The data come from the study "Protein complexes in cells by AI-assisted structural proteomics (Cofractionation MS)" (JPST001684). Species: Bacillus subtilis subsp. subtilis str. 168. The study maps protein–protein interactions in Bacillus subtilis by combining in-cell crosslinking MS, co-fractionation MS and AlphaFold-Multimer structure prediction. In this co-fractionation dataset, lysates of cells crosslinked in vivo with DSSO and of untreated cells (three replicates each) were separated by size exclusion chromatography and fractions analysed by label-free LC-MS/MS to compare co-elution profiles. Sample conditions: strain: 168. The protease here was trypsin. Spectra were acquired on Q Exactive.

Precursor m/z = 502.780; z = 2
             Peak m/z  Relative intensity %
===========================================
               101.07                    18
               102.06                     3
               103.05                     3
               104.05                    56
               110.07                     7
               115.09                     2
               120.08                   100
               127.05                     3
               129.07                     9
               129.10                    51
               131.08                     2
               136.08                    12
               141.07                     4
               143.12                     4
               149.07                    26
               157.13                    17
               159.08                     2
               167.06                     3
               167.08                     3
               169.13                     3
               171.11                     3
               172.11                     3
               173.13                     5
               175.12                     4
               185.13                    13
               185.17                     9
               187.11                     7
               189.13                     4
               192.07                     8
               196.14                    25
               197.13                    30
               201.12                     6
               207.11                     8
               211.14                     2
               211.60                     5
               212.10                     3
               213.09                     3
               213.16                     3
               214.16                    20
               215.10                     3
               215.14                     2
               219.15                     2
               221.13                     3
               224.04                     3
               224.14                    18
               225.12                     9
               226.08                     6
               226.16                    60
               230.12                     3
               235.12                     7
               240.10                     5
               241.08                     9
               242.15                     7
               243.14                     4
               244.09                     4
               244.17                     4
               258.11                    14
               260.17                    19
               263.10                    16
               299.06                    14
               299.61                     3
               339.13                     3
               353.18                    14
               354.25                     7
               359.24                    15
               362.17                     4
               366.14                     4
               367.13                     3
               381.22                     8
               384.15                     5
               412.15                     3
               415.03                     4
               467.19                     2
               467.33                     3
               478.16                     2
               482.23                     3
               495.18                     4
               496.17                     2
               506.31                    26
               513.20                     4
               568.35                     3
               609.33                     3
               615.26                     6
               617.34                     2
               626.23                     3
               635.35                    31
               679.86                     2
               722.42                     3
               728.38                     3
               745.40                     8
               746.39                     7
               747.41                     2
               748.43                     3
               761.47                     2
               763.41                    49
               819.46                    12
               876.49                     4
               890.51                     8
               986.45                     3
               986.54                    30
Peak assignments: 189.13 (y1), 260.17 (y2), 359.24 (y3), 506.31 (y4), 635.35 (y5), 763.41 (y6), 876.49 (y7), 242.15 (b2), 172.11 (y1-NH3), 243.14 (y2-NH3), 617.34 (y5-H2O), 746.39 (y6-NH3), 224.14 (b2-H2O), 225.12 (b2-NH3), 353.18 (b3-NH3), 482.23 (b4-NH3), 101.07 (a1), 214.16 (a2), 102.06 (immonium E), 120.08 (immonium F)
Sequence: QLQEFVAR[Methyl] [good, 90%]
Mods: methylation on R8; Formula: C45H73N13O13; Monoisotopic mass: 1003.5451 Da; Explained intensity: 35%; Bond coverage: 7 of 7; From protein: Uncharacterized ABC transporter ATP-binding protein YkpA (ykpA, O31716); Residues whose order the peaks leave open: none